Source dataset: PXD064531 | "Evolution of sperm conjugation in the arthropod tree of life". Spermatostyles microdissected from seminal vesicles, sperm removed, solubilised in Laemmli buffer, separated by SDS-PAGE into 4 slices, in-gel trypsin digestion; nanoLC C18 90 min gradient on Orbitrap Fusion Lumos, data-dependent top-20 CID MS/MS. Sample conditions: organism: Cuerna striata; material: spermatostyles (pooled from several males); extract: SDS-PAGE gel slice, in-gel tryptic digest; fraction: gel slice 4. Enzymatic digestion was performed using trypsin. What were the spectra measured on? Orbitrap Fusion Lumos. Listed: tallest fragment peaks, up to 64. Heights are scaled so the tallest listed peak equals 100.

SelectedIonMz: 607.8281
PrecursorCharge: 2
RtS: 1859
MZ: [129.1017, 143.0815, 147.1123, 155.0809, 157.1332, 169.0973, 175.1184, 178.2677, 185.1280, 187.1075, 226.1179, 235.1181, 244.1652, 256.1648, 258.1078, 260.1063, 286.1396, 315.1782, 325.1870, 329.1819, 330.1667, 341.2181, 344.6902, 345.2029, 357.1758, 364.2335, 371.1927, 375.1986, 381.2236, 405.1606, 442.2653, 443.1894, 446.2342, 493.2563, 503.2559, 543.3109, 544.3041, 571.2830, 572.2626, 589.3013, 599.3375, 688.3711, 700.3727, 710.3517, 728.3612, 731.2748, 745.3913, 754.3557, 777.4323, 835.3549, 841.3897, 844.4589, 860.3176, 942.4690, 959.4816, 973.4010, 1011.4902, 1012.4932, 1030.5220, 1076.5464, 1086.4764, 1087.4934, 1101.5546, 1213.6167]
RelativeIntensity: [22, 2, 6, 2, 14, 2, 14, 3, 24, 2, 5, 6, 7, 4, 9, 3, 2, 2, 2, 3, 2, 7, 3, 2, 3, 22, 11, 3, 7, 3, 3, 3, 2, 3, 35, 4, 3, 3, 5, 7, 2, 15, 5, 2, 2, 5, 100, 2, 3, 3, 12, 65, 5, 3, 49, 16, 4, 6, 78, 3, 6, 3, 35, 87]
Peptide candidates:
  LAADVGKAGQER: 98%
Elemental formula: C50H87N17O18; Precursor error: +0.1 ppm; Share of listed intensity explained: 56%; Bonds covered: 7 of 11; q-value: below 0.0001; Precursor neutral mass: 1213.642 Da; Residues whose order the peaks leave open: K7-E11
Peak identities:
- 143.0815: internal AA
- 157.1332: a2
- 175.1184: y1
- 185.1280: b2
- 256.1648: b3
- 258.1078: internal QE
- 286.1396: internal ADV
- 344.6902: y6 2+
- 357.1758: internal AADV
- 371.1927: b4
- 688.3711: y6
- 728.3612: y7-NH3
- 745.3913: y7
- 844.4589: y8
- 942.4690: y9-NH3
- 959.4816: y9
- 1030.5220: y10
- 1101.5546: y11